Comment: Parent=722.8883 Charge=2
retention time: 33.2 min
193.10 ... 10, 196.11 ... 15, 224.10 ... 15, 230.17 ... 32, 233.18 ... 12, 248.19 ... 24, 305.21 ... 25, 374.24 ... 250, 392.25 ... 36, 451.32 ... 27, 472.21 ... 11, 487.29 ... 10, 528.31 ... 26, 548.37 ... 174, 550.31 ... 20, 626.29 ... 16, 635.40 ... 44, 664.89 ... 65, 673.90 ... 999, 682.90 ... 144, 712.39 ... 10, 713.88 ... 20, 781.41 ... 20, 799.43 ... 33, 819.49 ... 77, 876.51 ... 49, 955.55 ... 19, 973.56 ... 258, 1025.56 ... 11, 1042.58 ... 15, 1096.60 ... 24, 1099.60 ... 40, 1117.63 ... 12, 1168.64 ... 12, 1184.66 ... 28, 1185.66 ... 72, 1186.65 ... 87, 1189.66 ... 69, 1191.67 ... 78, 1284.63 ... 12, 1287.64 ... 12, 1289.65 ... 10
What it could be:
- (tmtpro)-S(ph)PGPSSPK(tmtpro), 99%
PTMs: a TMTpro tag on the N-terminus, phosphorylation on S1 and a TMTpro tag on K8 | Calculated monoisotopic mass: 1443.7620 Da | Precursor error: +0.0 ppm | Bond coverage: 6 of 7 | Protein match: LIM domain kinase 2 (LIMK2, P53671) | Measured neutral mass: 1443.762 Da
Explained peaks: 305.21 intact tag, 451.32 y1, 472.21 b1, 487.29 y7++, 528.31 b3-H3PO4, 548.37 y2, 626.29 b3, 635.40 y3, 673.90 precursor-H3PO4++, 712.39 b5-H3PO4, 713.88 precursor-H2O++, 799.43 b6-H3PO4, 819.49 y5, 876.51 y6, 955.55 y7-H2O, 973.56 y7

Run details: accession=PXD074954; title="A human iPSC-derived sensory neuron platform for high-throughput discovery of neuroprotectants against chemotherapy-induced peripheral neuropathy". The sample was taken from Homo sapiens. The study builds a human iPSC-derived sensory neuron model of paclitaxel-induced axon degeneration and screens kinase inhibitors for neuroprotection, identifying STE20 kinases (MAP4K4, MINK1, TNIK) as targets. This dataset holds the 24 high-pH reversed-phase fractions of one TMTpro 18plex phosphoproteome multiplex, in which the compared conditions are mixed within each run. SDS lysis, reduction/alkylation, methanol/chloroform precipitation, Lys-C/trypsin digestion, Fe-NTA phosphopeptide enrichment, TMTpro 18plex labelling, high-pH reversed-phase fractionation into 24 fractions, LC-MS/MS on Orbitrap Ascend. Sample details: run type: fraction series; extract: Fe-NTA phosphopeptide enrichment; fraction: 18. Proteins were cut into peptides with trypsin. MS2 spectra: HCD, acquired on Orbitrap Ascend.